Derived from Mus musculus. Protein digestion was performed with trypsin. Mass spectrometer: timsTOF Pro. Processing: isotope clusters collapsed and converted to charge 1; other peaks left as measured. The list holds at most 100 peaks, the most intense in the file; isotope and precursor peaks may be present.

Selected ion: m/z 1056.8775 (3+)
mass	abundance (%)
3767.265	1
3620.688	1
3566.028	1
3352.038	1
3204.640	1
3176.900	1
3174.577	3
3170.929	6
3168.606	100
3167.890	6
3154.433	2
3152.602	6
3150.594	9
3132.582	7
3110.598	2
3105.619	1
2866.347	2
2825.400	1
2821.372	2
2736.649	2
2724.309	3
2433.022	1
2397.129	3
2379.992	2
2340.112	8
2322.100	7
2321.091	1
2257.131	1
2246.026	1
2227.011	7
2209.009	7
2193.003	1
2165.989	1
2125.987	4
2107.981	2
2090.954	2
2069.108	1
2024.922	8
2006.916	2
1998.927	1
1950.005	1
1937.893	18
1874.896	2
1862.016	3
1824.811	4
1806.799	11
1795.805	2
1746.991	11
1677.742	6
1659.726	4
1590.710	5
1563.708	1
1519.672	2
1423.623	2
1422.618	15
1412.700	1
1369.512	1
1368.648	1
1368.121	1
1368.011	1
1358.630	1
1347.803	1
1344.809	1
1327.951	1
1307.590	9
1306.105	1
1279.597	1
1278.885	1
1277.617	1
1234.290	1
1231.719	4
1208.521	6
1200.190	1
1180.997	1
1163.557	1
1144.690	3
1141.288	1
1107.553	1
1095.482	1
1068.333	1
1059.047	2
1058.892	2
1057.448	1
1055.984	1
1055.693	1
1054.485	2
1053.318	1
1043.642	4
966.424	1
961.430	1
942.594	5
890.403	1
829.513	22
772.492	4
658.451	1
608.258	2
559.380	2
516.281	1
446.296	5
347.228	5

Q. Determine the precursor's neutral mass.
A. The m/z less the proton mass (1.00728), all multiplied by 3, is 3167.611 Da.

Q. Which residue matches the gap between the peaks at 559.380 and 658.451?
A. Observed difference: 99.071. Matching residue: valine (V). Residue mass: 99.068.

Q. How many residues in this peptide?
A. 29 amino acid residues.

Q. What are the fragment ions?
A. 3168.61 (p), 829.51 (y8), 1937.89 (b17), 1422.62 (b12), 1746.99 (y17), 1806.80 (b16-18), 1307.59 (b11), 2024.92 (b18), 2340.11 (b21), 2227.01 (b20), 2209.01 (b20-18), 2322.10 (b21-18), 1208.52 (b10), 1677.74 (b15), 942.59 (y9), 347.23 (y3), 1590.71 (b14), 446.30 (y4), 1231.72 (y12), 1824.81 (b16), 1043.64 (y10), 772.49 (y7), 2125.99 (b19), 1659.73 (b15-18), 1862.02 (y18), 1144.69 (y11), 2397.13 (b22), 559.38 (y5), 1519.67 (b13), 1054.49 (b19-18(2+)), 1423.62 (b12+i), 608.26 (b5), 2006.92 (b18-18), 966.42 (b8), 1279.60 (a11), 516.28 (int(PASFL)), 1344.81 (y13), 658.45 (y6)

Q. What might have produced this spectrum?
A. M[Oxidation]SHHVWTAQNVDPASFLSTTLGNVLVTVK (95%)

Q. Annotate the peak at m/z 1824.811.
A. m/z 1824.811, ion b16, the first 16 residues (MSHHVWTAQNVDPASF), charge 1+.

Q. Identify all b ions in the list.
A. b5, b8, b10, b11, b12, b13, b14, b15, b16, b17, b18, b19, b20, b21 and b22.